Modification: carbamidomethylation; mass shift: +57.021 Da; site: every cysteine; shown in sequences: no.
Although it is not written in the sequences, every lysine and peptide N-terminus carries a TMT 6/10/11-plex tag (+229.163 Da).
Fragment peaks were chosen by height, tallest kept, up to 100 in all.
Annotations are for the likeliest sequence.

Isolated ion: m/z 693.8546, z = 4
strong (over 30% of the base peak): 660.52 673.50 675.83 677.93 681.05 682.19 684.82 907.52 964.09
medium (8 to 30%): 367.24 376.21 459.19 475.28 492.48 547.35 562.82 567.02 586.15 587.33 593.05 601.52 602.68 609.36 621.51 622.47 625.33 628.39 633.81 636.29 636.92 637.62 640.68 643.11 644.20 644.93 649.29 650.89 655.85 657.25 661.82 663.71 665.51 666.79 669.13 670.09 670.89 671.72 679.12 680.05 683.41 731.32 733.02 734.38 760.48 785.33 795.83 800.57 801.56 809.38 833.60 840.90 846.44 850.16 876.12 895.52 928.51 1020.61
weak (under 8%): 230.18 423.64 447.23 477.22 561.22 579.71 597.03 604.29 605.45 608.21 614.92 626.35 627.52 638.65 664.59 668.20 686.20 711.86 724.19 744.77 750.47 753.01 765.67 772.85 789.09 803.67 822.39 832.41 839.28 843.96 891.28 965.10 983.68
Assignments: {"547.35": "y4", "660.52": "y5 +L", "731.32": "y6 +A", "983.68": "y8 +HD", "785.33": "y13^2", "850.16": "y14^2 +E", "907.52": "y15^2 +D", "1020.61": "y17^2 +II", "681.05": "y17^3", "895.52": "b14^2", "846.44": "y7 or b6", "964.09": "y16^2 or b15^2"}
Candidate: GANNM(+15.99)IIDETERSLHDALCVIR
ID confidence: 0.99
Close rivals: -
Modifications: oxidation on M5
Formula: C112[13C]4H195N34[15N]O39S2
Theoretical neutral mass: 2771.3897 Da
Backbone bonds with an ion: 8 of 21
Order taken from the database: G1-M5, T10-L14, H15-D16, C19-R22

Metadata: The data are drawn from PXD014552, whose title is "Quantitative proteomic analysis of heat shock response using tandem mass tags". The analysed material came from Saccharomyces cerevisiae. Yeast proteome changes during the heat shock response were quantified with TMT 2-plex labelling to assess the precision of peptide-level quantitation using multinotch MS3. Each labelled mix combines two conditions, was fractionated by basic-pH reversed-phase chromatography, and was analysed as a series of fractions; three such experiments were run. Sample conditions: run type: fraction series; method: TMT 2-plex, multinotch SPS-MS3, Orbitrap Fusion; fraction: super-fraction 2. Fragment tolerance: 0.5 m/z.